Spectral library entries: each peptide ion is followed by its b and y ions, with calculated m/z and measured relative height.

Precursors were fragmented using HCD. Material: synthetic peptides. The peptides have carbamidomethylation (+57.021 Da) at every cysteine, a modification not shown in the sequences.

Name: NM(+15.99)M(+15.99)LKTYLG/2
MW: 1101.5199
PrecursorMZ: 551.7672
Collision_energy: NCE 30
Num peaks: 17
189.123 100 y2
262.086 68 b2
325.654 2 b5^2
352.187 6 y3
376.177 13 b6^2
409.121 29 b3
453.234 6 y4
457.709 27 b7^2
494.746 14 y8^2
514.251 12 b8^2
522.205 34 b4
581.329 28 y5
650.300 13 b5
694.413 25 y6
751.348 37 b6
841.449 35 y7
914.411 70 b7

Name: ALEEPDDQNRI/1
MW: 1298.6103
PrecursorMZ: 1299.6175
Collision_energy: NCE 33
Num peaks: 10
185.128 4 b2
288.203 6 y2
314.171 6 b3
402.246 7 y3
530.305 100 y4
645.331 76 y5
760.358 4 y6
857.411 66 y7
986.454 25 y8
1168.523 11 b10

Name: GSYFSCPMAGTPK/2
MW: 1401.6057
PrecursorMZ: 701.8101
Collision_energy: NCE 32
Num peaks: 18
145.061 2 b2
147.113 7 y1
244.166 36 y2
308.124 17 b3
345.213 8 y3
351.186 3 y7^2
402.235 8 y4
431.202 7 y8^2
455.193 3 b4
473.272 12 y5
542.225 3 b5
548.252 2 y10^2
604.312 6 y6
701.365 100 y7
861.396 33 y8
948.428 80 y9
1095.496 35 y10
1258.559 2 y11

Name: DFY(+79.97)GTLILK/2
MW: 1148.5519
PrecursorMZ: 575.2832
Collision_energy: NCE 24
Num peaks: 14
147.113 17 y1
260.197 29 y2
263.103 28 b2
373.281 12 y3
486.365 7 y4
506.132 15 b3
517.770 22 y8^2
563.154 2 b4
644.434 39 y6
664.201 2 b5
777.286 6 b6
887.464 100 y7
890.370 10 b7
1003.454 2 b8

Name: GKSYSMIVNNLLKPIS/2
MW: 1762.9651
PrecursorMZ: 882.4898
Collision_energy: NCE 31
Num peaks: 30
186.124 26 b2
219.134 6 y2
273.156 10 b3
316.187 100 y3
436.219 9 b4
444.282 42 y4
523.251 4 b5
547.769 4 b10^2
557.366 8 y5
604.311 4 b11^2
654.292 11 b6
670.450 2 y6
724.900 1 b13^2
767.376 17 b7
773.427 8 b14^2
784.493 3 y7
829.969 10 b15^2
866.444 15 b8
898.536 8 y8
980.487 5 b9
997.604 13 y9
1094.530 8 b10
1110.688 8 y10
1207.614 18 b11
1241.729 6 y11
1320.698 26 b12
1328.761 9 y12
1448.793 20 b13
1491.824 3 y13
1578.856 5 y14

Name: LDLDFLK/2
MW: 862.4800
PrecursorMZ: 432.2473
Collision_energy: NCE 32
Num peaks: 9
147.113 28 y1
229.118 53 b2
260.197 38 y2
407.265 40 y3
457.229 3 b4
522.292 29 y4
604.298 6 b5
635.376 67 y5
750.403 100 y6

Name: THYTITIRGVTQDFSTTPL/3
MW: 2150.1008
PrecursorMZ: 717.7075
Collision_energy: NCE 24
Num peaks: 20
132.102 6 y1
229.155 100 y2
239.114 11 b2
330.202 6 y3
402.177 4 b3
503.225 2 b4
571.819 1 b10^2
616.309 3 b5
661.341 6 y12^2
686.373 4 b12^2
717.883 88 y13^2
743.886 12 b13^2
768.407 12 y14^2
817.420 11 b14^2
860.936 12 b15^2
911.460 4 b16^2
961.984 13 b17^2
986.542 2 b8
1010.510 3 b18^2
1142.632 2 b10